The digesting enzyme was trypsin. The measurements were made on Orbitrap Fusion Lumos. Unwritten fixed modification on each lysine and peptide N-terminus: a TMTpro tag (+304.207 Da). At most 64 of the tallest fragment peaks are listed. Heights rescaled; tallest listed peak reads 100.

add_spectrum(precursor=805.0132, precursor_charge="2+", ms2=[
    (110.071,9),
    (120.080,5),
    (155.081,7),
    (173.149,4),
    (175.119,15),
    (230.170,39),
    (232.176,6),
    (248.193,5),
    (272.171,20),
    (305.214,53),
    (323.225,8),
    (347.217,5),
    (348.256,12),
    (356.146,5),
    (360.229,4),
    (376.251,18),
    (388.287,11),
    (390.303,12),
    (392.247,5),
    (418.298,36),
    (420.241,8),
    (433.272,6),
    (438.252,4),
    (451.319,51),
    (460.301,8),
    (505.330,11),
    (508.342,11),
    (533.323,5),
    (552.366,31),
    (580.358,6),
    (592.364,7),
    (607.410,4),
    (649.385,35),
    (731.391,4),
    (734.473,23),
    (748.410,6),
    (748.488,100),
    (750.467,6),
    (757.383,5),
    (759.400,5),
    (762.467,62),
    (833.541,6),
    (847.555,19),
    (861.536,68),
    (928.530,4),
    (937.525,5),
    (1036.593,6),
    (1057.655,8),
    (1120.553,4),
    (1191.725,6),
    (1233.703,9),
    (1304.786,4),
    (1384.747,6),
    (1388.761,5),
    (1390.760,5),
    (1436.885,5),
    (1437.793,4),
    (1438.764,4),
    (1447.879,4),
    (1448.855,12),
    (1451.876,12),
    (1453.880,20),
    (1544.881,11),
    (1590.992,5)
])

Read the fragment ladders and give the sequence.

Charge 2+ and m/z 805.0132 put the neutral mass of the precursor at 1608.012 Da.

The y ions, taken from the C-terminus, build up from water plus a proton (19.018):
y1 451.319: +432.301 = K(+304.21)
y2 552.366: +101.047 = T
y4 748.488: +196.122 = possibly P + V (order not shown)
y5 847.555: +99.067 = V
y(n) 1191.725: +344.170 = a gap of unknown composition
The last y ion falls 417.29 short of MH+, which corresponds to L/I with the terminal +304.21

b series from the N-terminal end, starting value H+ (1.007):
b1 418.298: +417.291 = L/I with the terminal +304.21
b2 505.330: +87.032 = S
b3 592.364: +87.034 = S
b4 649.385: +57.021 = G
b5 762.467: +113.082 = L/I
b6 861.536: +99.069 = V
b8 1057.655: +196.119 = possibly P + V (order not shown)
What remains between the final b ion and the whole peptide (MH+, less water)? 533.35 = possibly K(+304.21) + T (order not shown)

What the steps support is LSSGLV[196.119 Da]TK; they leave the rest open. Read L as L or I.

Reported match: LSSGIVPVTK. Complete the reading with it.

The gap of 196.119 is PV, calculated 196.121.
Whole peptide: calculated 1608.011 Da, measured 1608.012.

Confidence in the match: 0.99
Ion assignments: 748.488 is y4; 861.536 is b6; 762.467 is b5; 305.214 is intact tag; 451.319 is y1; 418.298 is b1; 649.385 is b4; 552.366 is y2; 734.473 is a5; 847.555 is y5; 390.303 is a1; 505.330 is b2; 1057.655 is b8; 592.364 is b3; 1191.725 is y9; 833.541 is a6